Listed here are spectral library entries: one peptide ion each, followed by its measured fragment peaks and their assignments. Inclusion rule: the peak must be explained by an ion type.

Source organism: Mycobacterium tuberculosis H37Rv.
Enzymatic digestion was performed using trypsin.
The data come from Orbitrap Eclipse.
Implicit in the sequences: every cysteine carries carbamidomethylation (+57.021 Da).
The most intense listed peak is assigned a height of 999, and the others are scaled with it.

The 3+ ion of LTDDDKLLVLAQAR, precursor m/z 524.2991
175.119 606 y1
187.144 336 a2
215.139 275 b2
246.156 184 y2
374.217 167 y3
445.252 581 y4
558.337 999 y5
657.404 525 y6
678.877 162 y12++
770.487 560 y7
801.401 350 b7
883.561 418 y8
914.486 266 b8
1013.549 154 b9
Estimated confidence: 0.99

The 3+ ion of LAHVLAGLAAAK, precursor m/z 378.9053
110.071 607 Imm-H
115.087 90 internal AA-CO
129.102 361 y1-H2O
130.086 275 y1-NH3
143.082 101 internal AA
143.118 211 internal GL-CO
147.113 360 y1
157.134 155 a2
171.114 97 internal GL
185.129 69 b2
200.141 108 y2-H2O
201.121 64 y2-NH3
209.103 235 internal AH
209.140 117 internal HV-CO
218.150 500 y2
237.134 119 internal HV
242.151 157 internal LAG
271.176 129 y3-H2O
289.189 330 y3
304.177 113 b3-H2O
308.172 209 internal AHV
313.189 125 internal AGLA
322.189 999 b3
360.226 605 y4
393.265 148 a4
421.258 340 b4
530.331 224 y6
534.336 125 b5
601.371 88 y7
605.378 101 b6
662.400 222 b7
Estimated confidence: 0.99